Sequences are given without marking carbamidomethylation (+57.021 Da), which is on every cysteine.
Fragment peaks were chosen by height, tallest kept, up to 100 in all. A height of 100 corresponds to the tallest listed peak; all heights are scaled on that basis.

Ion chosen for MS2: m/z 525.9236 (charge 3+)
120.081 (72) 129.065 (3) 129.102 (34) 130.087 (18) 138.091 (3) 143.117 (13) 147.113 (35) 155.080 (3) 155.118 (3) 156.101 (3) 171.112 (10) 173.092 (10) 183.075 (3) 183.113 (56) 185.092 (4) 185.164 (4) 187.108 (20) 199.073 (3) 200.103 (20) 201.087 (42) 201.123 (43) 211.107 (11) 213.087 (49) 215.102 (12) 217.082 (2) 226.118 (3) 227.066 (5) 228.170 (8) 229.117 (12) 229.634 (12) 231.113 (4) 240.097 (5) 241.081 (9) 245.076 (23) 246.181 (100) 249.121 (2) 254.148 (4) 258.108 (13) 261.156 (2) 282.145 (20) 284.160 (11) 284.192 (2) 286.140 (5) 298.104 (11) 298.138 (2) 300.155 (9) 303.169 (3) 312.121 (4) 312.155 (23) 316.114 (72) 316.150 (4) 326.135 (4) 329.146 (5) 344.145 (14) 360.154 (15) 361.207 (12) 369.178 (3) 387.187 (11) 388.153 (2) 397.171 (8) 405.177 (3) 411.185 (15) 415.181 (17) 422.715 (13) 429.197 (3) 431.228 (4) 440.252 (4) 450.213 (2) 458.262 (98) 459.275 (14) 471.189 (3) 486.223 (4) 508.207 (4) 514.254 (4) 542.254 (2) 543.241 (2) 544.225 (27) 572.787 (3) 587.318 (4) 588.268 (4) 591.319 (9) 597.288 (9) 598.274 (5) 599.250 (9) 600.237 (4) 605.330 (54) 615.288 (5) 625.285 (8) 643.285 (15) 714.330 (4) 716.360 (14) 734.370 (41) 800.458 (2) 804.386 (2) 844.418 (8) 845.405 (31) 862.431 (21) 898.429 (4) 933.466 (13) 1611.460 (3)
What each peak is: {"147.113": "y1 +K", "246.181": "y2 +V", "361.207": "y3 +D", "458.262": "y4 +P", "229.634": "y4++", "605.330": "y5 +F", "303.169": "y5++", "734.370": "y6 +E", "862.431": "y7 +Q", "933.466": "y8 +A", "229.117": "b2 +EV", "300.155": "b3 +A", "429.197": "b4 +E", "544.225": "b5 +D", "714.330": "b7 +VA", "129.102": "y1-H2O", "130.087": "y1-NH3", "228.170": "y2-H2O", "440.252": "y4-H2O", "587.318": "y5-H2O", "716.360": "y6-H2O", "844.418": "y7-H2O", "845.405": "y7-NH3", "422.715": "y7-H2O++", "211.107": "b2-H2O", "282.145": "b3-H2O", "411.185": "b4-H2O", "625.285": "b6-H2O", "201.123": "a2", "143.117": "internal VA-CO", "171.112": "internal VA", "173.092": "internal AE-CO", "183.075": "internal AE-H2O", "185.092": "internal PD-CO", "187.108": "internal DV-CO", "200.103": "internal AQ", "201.087": "internal AE", "213.087": "internal PD", "215.102": "internal DV", "217.082": "internal ED-CO", "227.066": "internal ED-H2O", "240.097": "internal QE-H2O", "245.076": "internal ED", "258.108": "internal QE", "286.140": "internal DVA", "298.104": "internal AED-H2O", "312.155": "internal PDV", "316.114": "internal AED", "326.135": "internal EDV-H2O", "329.146": "internal AQE", "344.145": "internal EDV", "360.154": "internal FPD", "405.177": "internal QEF", "415.181": "internal VAED", "120.081": "F immonium"}
Top hit: EVAEDVAQEFPDVK (prob. 0.99)
Mods: none
Mass error: +1.6 ppm
Share of listed intensity explained: 81%
Bond coverage: 12 of 13
Protein's organism: Bacillus subtilis
Observed mass: 1574.749 Da

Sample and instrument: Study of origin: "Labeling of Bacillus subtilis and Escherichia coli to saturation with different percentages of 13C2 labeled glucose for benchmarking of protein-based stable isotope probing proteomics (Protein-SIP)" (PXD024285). The study's record names Escherichia coli and Bacillus subtilis subsp. subtilis 6051-HGW. Cell pellets lysed in SDS/DTT buffer at 95 °C, FASP tryptic digestion; 400-800 ng peptides on C18 precolumn and 50 cm PepMap C18 column, 140 min gradient, Q Exactive Plus, MS1 resolution 70,000, data-dependent MS/MS. Sample details: strain: ATCC 6051; material: cells; medium: Bacillus minimal medium with glucose; treatment: glucose-2-13C labeling; dose: 0% 13C2 glucose (natural abundance). Protease for the digest: trypsin. Measured on Q Exactive Plus (HCD).